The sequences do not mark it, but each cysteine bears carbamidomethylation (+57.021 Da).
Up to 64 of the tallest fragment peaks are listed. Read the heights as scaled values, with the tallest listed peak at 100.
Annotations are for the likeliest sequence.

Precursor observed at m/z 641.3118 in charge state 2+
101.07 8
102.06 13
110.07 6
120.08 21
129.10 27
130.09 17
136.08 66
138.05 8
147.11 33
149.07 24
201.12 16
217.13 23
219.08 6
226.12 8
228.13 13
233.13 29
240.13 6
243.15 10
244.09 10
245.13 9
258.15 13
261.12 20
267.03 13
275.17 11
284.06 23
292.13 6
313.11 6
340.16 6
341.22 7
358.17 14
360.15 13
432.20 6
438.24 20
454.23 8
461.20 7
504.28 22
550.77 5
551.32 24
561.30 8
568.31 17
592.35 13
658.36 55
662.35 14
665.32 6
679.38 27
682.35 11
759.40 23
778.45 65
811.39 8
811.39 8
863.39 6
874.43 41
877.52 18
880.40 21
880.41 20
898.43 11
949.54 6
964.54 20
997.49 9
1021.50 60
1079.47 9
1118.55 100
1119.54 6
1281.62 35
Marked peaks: 1118.55 (y10), 136.08 (Imm-Y), 1021.50 (y9), 658.36 (y6), 874.43 (y8), 1281.62 (parent), 147.11 (y1), 233.13 (a2), 129.10 (y1-H2O), 759.40 (y7), 217.13 (internal-PF-CO), 504.28 (y4), 120.08 (Imm-F), 261.12 (b2), 130.09 (y1-NH3), 360.15 (internal-PFD), 245.13 (internal-PF), 561.30 (y5), 461.20 (internal-PFDT), 550.77 (y10-H2O^2)
Possible identities:
1. YPFDTPGPPYK	0.99
Modified residues: none | Calculated monoisotopic mass: 1280.6077 Da | Share of listed intensity explained: 51% | Backbone bonds with an ion: 8 of 10 | From protein: Titin isoform X1 (ttn.2, A0AC58GHF7) | Taxon: Danio rerio | Order not fixed by the main ion series: P8-Y10

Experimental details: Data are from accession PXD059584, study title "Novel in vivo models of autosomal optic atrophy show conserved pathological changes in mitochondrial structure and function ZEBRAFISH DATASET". The analysed material came from Danio rerio. 25 larval heads lysed in LYSE buffer with beads and sonication; iST kit (PreOmics) digestion; C18 nano-LC (Ultimate 3000 RSLCnano) on Q Exactive, HCD; MaxQuant label-free quantification. Conditions of this sample: material: larval heads. The protein sample was treated with trypsin for digestion. Instrument for these spectra: Q Exactive. These are deconvoluted peaks, so an ion of higher charge, the precursor included, can appear at its 1+ m/z.